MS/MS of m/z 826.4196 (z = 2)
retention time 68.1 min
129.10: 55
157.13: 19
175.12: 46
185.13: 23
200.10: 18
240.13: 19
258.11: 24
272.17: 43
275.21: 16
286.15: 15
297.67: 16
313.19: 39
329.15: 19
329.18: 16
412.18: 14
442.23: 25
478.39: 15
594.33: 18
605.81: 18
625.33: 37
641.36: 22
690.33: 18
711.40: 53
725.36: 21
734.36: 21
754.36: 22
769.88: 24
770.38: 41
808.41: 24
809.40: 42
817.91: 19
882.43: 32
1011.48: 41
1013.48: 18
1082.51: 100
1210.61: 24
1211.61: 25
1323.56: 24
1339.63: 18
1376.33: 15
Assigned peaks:
mz,ion
175.12,y1 +R
625.33,y5
754.36,y6 +E
882.43,y7 +Q
1011.48,y8 +E
1082.51,y9 +A
1210.61,y10 +K
605.81,y10++
1339.63,y11 +E
734.36,y12++ +Q
769.88,y13++ +A
185.13,b2 +IA
313.19,b3 +Q
442.23,b4 +E
641.36,b6 +KA
725.36,y12-H2O++
157.13,a2
817.91,prec-NH3++
200.10,int(AQ)
258.11,int(QE)
329.15,int(AQE)
329.18,int(EKA)
770.38,y13++ isotope
1211.61,y10 isotope
Proposed peptide: IAQEKAEQESSLYR
Conf.: 0.99
PTMs: none
Calculated monoisotopic mass: 1650.8213 Da
Precursor mass error: +2.0 ppm
Intensity explained: 63%
Cleavages seen: 10 of 13
Source protein: Midasin (Mdn1, A2ANY6)
Protein's organism: Mus musculus

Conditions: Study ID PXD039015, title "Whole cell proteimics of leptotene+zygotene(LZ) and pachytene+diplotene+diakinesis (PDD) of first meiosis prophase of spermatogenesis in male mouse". Biological source: Mus musculus. Proteins were cut into peptides with trypsin. The instrument in this experiment was Q Exactive Plus; ions were fragmented by HCD.